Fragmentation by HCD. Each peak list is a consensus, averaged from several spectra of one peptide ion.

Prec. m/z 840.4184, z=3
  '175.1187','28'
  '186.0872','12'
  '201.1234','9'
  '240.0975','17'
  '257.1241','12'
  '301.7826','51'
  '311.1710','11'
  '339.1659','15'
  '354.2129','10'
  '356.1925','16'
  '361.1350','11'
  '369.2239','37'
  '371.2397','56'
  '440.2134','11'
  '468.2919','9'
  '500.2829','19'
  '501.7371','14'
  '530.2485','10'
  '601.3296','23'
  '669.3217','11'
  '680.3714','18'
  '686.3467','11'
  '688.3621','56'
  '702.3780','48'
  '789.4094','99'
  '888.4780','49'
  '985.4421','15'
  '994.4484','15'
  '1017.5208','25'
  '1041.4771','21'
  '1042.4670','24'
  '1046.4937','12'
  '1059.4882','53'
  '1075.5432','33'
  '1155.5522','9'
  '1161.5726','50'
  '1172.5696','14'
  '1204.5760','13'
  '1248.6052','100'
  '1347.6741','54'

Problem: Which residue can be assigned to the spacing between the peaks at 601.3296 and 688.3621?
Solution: The difference is 87.0325, which corresponds to serine (S), residue mass 87.0320.

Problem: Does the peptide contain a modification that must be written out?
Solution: The answer is no.

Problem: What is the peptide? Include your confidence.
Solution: QQVTQTMNAGIVSSGEVTSTEPVR
Conf.: 0.99
Also possible: -

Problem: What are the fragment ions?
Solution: 1248.6052 [y12], 789.4094 [y7], 371.2397 [y3], 688.3621 [y6], 1347.6741 [y13], 1059.4882 [b10], 1161.5726 [y11], 888.4780 [y8], 175.1187 [y1], 1017.5208 [y9], 1042.4670 [b10-NH3], 601.3296 [y5], 1041.4771 [b10-H2O], 500.2829 [y4], 240.0975 [b2-NH3], 356.1925 [b3], 985.4421 [b9-NH3], 339.1659 [b3-NH3], 1172.5696 [b11], 257.1241 [b2], 186.0872 [internal NA], 440.2134 [b4-NH3], 669.3217 [b6-NH3], 686.3467 [b6], 361.1350 [internal SSGE], 354.2129 [y3-NH3], 1155.5522 [b11-NH3], 201.1234 [internal VT]

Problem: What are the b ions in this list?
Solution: b2, b3, b6, b10 and b11.

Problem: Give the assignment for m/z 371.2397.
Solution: It is y3 at m/z 371.2397: the last 3 residues (PVR), charge 1+.

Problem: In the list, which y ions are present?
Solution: y1, y3, y4, y5, y6, y7, y8, y9, y11, y12 and y13.

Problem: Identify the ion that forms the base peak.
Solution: The ion y12 gives the peak at m/z 1248.6052; it corresponds to the last 12 residues (SSGEVTSTEPVR), charge 1+.